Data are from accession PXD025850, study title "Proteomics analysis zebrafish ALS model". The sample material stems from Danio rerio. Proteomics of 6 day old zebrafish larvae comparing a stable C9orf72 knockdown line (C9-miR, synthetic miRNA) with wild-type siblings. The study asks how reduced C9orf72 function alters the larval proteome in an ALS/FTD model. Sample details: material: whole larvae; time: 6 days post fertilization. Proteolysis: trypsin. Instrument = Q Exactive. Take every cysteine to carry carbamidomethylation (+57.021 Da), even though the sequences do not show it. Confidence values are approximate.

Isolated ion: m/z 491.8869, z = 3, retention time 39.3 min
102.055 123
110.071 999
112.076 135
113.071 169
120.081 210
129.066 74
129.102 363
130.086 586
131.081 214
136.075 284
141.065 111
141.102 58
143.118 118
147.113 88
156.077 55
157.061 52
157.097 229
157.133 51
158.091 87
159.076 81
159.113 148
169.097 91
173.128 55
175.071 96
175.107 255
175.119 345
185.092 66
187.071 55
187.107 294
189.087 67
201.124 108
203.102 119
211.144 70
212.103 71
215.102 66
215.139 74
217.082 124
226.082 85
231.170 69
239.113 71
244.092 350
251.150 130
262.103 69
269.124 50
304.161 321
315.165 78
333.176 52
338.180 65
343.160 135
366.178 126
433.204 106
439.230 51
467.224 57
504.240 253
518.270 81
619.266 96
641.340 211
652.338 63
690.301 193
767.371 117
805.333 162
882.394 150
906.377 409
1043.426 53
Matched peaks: y1 (175.119), y2 (304.161), y3 (433.204), y4 (504.240), y5 (619.266), y6 (690.301), y7 (805.333), y8 (906.377), y9 (1043.426), b2 (203.102), y1-NH3 (158.091), b2-H2O (185.092), a2 (175.107), int(DLH) (366.178), int(TDLH) (467.224), E immonium (102.055), H immonium (110.071)
Peptide matches:
1) TTDLHTDADAEER: 99%
Formula: C58H92N18O27
Calculated monoisotopic mass: 1472.6379 Da
Precursor error: +0.6 ppm
Matched intensity: 38%
Cleavages seen: 10 of 12
Source protein: Uncharacterized LOC103911589 (LOC103911589, A0A0G2KSF3)
Protein positions: 122-134
Species: Danio rerio
Order not shown by the fragments: D3-L4